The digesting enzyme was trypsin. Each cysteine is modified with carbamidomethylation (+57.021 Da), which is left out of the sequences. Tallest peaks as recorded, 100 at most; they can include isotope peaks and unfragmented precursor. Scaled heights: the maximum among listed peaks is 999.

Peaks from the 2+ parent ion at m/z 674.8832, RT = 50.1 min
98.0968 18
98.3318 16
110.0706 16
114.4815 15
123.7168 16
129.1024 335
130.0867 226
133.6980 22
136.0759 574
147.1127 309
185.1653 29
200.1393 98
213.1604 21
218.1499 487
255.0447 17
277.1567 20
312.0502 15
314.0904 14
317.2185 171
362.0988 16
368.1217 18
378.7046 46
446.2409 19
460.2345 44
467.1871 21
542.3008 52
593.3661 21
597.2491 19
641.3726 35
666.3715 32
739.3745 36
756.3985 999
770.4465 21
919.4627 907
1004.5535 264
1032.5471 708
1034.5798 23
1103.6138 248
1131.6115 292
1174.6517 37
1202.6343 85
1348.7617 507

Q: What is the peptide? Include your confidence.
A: RAQSVVDYLVAK
Match probability: 99%

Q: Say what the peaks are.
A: 756.3985 is b7, 919.4627 is b8, 1032.5471 is b9, 136.0759 is immonium Y, 1348.7617 is precursor, 218.1499 is y2, 129.1024 is y1-H2O, 147.1127 is y1, 1131.6115 is b10, 1004.5535 is a9, 1103.6138 is y10-H2O, 130.0867 is y1-NH3, 317.2185 is y3, 200.1393 is y2-H2O, 542.3008 is b5, 378.7046 is b7++, 460.2345 is b8++, 1174.6517 is y11-H2O, 739.3745 is b7-NH3, 641.3726 is b6, 666.3715 is precursor-NH3++, 185.1653 is internal LV-CO, 213.1604 is internal LV, 593.3661 is y5, 277.1567 is internal YL

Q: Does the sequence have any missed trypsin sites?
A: Total missed: 1 (after R1).